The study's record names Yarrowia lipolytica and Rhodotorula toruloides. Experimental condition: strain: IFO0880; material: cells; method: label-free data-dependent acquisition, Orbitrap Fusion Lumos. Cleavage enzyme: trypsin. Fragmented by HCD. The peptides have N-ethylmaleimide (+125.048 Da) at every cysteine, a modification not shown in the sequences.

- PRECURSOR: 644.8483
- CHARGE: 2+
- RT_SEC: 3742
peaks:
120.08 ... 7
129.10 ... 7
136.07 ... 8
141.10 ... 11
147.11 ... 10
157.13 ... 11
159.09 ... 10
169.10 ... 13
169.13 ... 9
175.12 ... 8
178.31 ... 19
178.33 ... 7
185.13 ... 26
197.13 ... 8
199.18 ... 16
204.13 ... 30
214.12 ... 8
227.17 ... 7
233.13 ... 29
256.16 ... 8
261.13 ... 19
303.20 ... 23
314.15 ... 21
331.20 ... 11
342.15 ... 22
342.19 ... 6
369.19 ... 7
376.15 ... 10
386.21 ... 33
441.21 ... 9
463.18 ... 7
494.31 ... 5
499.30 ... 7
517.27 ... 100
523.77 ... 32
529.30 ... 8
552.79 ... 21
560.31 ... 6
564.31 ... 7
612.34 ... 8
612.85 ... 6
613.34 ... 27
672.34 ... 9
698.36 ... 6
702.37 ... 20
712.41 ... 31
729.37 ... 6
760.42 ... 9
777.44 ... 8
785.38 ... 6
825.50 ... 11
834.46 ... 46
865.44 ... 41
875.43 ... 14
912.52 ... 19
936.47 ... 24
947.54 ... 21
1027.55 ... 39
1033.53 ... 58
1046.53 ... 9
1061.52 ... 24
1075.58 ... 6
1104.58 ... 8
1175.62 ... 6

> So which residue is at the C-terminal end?
Arginine, written R.

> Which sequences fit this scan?
LAAPAYGDLLER
Match confidence: 0.99

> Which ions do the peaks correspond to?
immonium Y (136.07), a2+ (157.13), y1+ (175.12), b2+ (185.13), b3+ (256.16), y9++ (517.27), y10++ (552.79), y6+ (702.37), y7+ (865.44), y8+ (936.47), y9+ (1033.53), y10+ (1104.58), y11+ (1175.62)

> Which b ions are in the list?
b2 and b3.

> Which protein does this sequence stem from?
RHTO0S11e05952g1_1 (RHTO0S_11e05952g, A0A061B7J5, Rhodotorula toruloides), residues 114 to 125; it is shared, with other genes numbering 1.

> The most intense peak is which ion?
For m/z 517.27, the assignment is y9++: the last 9 residues (PAYGDLLER), charge 2+.

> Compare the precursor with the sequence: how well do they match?
The computed m/z is 644.8484; the error is therefore -0.2 ppm.